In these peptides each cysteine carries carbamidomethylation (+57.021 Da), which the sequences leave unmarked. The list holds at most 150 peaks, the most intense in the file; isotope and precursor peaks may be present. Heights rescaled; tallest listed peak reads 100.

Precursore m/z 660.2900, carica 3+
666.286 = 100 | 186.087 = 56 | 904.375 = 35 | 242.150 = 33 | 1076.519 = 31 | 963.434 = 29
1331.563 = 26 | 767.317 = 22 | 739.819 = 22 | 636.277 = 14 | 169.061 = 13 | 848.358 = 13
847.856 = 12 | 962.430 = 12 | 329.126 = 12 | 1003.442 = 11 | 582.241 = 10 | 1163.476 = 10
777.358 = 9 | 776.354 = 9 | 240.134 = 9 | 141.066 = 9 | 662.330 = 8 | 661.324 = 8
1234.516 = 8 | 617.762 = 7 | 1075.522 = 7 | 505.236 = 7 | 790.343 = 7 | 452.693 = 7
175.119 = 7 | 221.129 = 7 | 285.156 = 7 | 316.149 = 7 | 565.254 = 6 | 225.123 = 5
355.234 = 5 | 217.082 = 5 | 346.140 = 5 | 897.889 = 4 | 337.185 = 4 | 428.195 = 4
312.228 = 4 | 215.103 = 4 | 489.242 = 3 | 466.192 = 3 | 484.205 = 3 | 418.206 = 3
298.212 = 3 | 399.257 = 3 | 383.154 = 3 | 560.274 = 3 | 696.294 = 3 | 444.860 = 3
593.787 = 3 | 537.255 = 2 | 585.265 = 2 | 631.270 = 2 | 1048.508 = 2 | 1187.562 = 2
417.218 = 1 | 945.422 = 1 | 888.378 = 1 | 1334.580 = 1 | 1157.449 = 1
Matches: {"ANVDTFPACVHMMSNER": "99%"}
Molecular formula: C81H127N25O27S3; Monoisotopic mass: 1977.8495 Da; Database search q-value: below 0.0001; Neutral mass: 1977.848 Da
Ion assignments: y11++ = 666.29; b2 = 186.09; y7 = 904.38; y11 = 1331.56; y6 = 767.32; y12++ = 739.82; y5 = 636.28; b2-NH3 = 169.06; y14++ M+1 = 848.36; y14++ = 847.86; internal PAC = 329.13; y8 = 1003.44; y9++ = 582.24; y9 = 1163.48; y10 = 1234.52; y10++ = 617.76; y4 = 505.24; y13++ = 790.34; y7++ = 452.69; y1 = 175.12; b3 = 285.16; internal VDT = 316.15; internal PACVH = 565.25; internal DT = 217.08; internal PACV = 428.20; internal VD = 215.10; b5-NH3 = 484.21; y3 = 418.21; b4-NH3 = 383.15; internal PACVHM = 696.29; b6-NH3 = 631.27; y15-H2O++ = 888.38
Probably co-isolated: LQIWDTAGQER/2 at m/z 658.83, with b2 = 242.15; b3 = 355.23; y4 = 489.24; y5 = 560.27; y6 = 661.32; y7 = 776.35; y8 = 962.43; y9 = 1075.52

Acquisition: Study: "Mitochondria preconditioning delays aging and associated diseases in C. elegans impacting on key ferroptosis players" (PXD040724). The analysed material came from Caenorhabditis elegans. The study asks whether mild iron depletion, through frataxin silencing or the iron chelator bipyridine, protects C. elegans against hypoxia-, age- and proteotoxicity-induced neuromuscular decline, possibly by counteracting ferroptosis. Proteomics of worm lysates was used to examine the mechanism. Recorded for this sample: material: whole worms; extract: tryptic digest of worm lysate. For digestion, trypsin was used. The instrument used was Q Exactive.